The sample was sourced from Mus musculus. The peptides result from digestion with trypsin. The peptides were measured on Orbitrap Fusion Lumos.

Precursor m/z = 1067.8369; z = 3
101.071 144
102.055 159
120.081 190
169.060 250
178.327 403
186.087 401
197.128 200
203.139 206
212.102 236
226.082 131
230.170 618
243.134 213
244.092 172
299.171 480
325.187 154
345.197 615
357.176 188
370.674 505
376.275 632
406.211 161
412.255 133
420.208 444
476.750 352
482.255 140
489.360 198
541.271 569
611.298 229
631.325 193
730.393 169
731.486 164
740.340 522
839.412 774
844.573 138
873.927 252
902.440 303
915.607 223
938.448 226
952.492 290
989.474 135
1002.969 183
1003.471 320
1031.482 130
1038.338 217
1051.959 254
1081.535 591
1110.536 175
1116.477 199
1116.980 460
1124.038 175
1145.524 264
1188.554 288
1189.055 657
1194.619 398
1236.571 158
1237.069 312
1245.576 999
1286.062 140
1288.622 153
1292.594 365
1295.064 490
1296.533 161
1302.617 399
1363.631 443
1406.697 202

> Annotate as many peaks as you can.
203.14,y2
345.20,b1
482.26,b2
611.30,b3
740.34,b4
370.67,b4 2+
839.41,b5
420.21,b5 2+
952.49,b6
476.75,b6 2+
1081.54,b7
541.27,b7 2+
1194.62,b8
1406.70,b10
1051.96,b15 2+
1116.48,b16 2+
873.93,b13-H3PO4 2+
938.45,b14-H3PO4 2+
1002.97,b15-H3PO4 2+
1124.04,b17-H3PO4 2+
1188.55,b18-H3PO4 2+
1245.58,b19-H3PO4 2+
186.09,GQ internal
226.08,EN-H2O internal
243.13,LE internal
244.09,EN internal
299.17,IGQ internal
357.18,LEN internal
412.26,IIGQ internal
101.07,imm(Q)
102.06,imm(E)
230.17,tag ion
1003.47,b15-H3PO4 2+ 13C
1116.98,b16 2+ 13C
1189.06,b18-H3PO4 2+ 13C

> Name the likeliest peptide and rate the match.
(tmt)-DHEEVLEIPDRDS(ph)EEELENIIGQIA (0.99)

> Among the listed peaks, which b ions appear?
b1, b2, b3, b4, b5, b6, b7, b8, b10, b15 and b16.

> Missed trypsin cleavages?
1, after R11.

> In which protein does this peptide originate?
Band 3 anion transport protein (Slc4a1, P04919), residues 6 to 30.

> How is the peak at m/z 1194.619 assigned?
m/z 1194.619 is labelled b8, which refers to the first 8 residues (DHEEVLEI), charge 1+.